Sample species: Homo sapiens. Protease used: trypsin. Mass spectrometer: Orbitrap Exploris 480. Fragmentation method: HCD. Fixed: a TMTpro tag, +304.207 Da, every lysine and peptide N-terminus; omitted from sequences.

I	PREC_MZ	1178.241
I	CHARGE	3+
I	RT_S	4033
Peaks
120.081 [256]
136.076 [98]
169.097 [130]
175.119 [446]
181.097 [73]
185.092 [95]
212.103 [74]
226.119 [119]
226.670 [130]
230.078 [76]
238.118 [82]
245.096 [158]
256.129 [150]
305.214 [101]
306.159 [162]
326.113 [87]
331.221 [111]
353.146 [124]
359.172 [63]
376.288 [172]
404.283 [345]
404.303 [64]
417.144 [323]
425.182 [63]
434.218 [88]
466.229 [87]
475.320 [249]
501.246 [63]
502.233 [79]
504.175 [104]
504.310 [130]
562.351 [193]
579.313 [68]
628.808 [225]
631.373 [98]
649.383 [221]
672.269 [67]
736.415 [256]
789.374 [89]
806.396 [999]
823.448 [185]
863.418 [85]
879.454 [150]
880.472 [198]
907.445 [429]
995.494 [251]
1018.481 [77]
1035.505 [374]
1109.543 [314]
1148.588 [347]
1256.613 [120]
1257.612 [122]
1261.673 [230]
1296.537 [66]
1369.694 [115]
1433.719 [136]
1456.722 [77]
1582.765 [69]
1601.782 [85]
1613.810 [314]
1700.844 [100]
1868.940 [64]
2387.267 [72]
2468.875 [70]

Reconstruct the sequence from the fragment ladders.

The precursor's neutral mass is 3531.701 Da, given m/z 1178.241 and charge 3+.

Here is the y series, read from the C-terminus and starting from water plus a proton (19.018):
y1 175.119: +156.101 = R
y2 306.159: +131.040 = M
y3 434.218: +128.059 = Q
y 806.396: +372.178 = maybe W + W
y 907.445: +101.049 = T
y 1035.505: +128.060 = Q
y 1148.588: +113.083 = L/I
y 1261.673: +113.085 = L/I
y 1433.719: +172.046 = maybe D + G; order not shown
From the last y ion to the whole peptide (MH+): 2098.99 = unidentified residues

Reading from the N-terminal end, the b series starts at a proton (1.007):
b1 404.283: +403.276 = V with the terminal +304.21
b2 475.320: +71.037 = A
b3 562.351: +87.031 = S
b4 649.383: +87.032 = S
b5 736.415: +87.032 = S
b6 823.448: +87.033 = S
b7 880.472: +57.024 = G
b8 995.494: +115.022 = maybe D
b9 1109.543: +114.049 = N
b10 1256.613: +147.070 = F
b11 1369.694: +113.081 = L/I
b12 1456.722: +87.028 = S

The complement of y 1433.719 lies 643.27 from b 1456.722: unidentified residues

Putting the steps together: VASSSSG[115.022 Da]NFLS[643.27 Da][172.046 Da]LLQT[372.178 Da]QMR. This is not a full sequence. Mass does not tell L from I, so L stands for either.

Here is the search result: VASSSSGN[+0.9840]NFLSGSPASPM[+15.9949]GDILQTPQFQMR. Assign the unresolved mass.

115.022 = N[+0.9840] (calculated 115.027)
643.27 = GSPASPM[+15.9949] (calculated 643.264)
172.046 = GD (calculated 172.048)
372.178 = PQF (calculated 372.180)
The whole peptide comes to 3531.693 Da, against 3531.701 measured.

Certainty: 95%
Identified fragments: Imm-F = 120.08; internal PA = 169.10; y1 = 175.12; internal SP = 185.09; internal PQ = 226.12; internal N[+0.9840]N = 230.08; internal SPA-H2O = 238.12; internal PM[+15.9949] = 245.10; internal SPA = 256.13; cleaved tag = 305.21; y2 = 306.16; a1 = 376.29; b1 = 404.28; internal PM[+15.9949]GD = 417.14; y3 = 434.22; b2 = 475.32; internal PQFQ = 501.25; b3 = 562.35; b4-H2O = 631.37; b4 = 649.38; b5 = 736.42; y6-NH3 = 789.37; y6 = 806.40; b6 = 823.45; b7 = 880.47; y7 = 907.45; b8 = 995.49; y8-NH3 = 1018.48; y8 = 1035.51; b9 = 1109.54; y9 = 1148.59; b10 = 1256.61; b10 M+1 = 1257.61; y10 = 1261.67; b11 = 1369.69; y12 = 1433.72; b12 = 1456.72; b14-H2O = 1582.77; y14-CH4SO = 1613.81; y15-CH4SO = 1700.84; y17-CH4SO = 1868.94